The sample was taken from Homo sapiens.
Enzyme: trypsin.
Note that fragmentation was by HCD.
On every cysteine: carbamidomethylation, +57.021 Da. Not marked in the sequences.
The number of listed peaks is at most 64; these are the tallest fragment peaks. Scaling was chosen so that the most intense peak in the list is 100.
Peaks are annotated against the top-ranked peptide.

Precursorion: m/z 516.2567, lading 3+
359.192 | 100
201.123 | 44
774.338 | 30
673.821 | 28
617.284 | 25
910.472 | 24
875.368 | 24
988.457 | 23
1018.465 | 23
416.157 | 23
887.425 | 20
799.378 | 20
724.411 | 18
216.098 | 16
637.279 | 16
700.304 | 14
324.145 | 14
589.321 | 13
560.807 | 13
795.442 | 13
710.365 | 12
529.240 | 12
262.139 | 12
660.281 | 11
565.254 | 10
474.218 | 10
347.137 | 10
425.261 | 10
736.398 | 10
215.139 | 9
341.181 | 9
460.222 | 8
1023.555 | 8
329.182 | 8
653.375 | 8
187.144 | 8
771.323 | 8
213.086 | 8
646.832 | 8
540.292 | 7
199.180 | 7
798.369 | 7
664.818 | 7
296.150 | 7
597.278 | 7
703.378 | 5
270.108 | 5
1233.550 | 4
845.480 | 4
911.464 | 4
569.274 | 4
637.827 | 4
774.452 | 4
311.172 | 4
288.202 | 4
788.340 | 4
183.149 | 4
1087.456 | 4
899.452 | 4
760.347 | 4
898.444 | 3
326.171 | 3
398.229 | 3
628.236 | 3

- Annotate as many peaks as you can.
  {"y2": 262.139, "y3": 359.192, "y4": 474.218, "y5": 637.279, "y6": 774.338, "y7": 887.425, "y8": 1018.465, "y10": 1233.550, "y10^2": 617.284, "y11^2": 673.821, "b2": 201.123, "b8": 910.472, "y3-18": 341.181, "y9-17^2": 565.254, "y11-18^2": 664.818, "DP internal": 213.086, "SQ internal": 216.098, "LSQ-18 internal": 311.172, "LSQ internal": 329.182, "SQM internal": 347.137, "HYD internal": 416.157, "LSQM internal": 460.222, "LHYD internal": 529.240}

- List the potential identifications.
  SLLSQMLHYDPN[Deamidated]K
Posterior probability: 99%

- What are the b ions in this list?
  b2 and b8.

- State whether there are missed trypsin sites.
  None.

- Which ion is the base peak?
  The ion y3 accounts for m/z 359.192: the last 3 residues (PNK), charge 1+.

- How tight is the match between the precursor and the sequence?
  A theoretical m/z of 516.2572 puts the error at -0.9 ppm.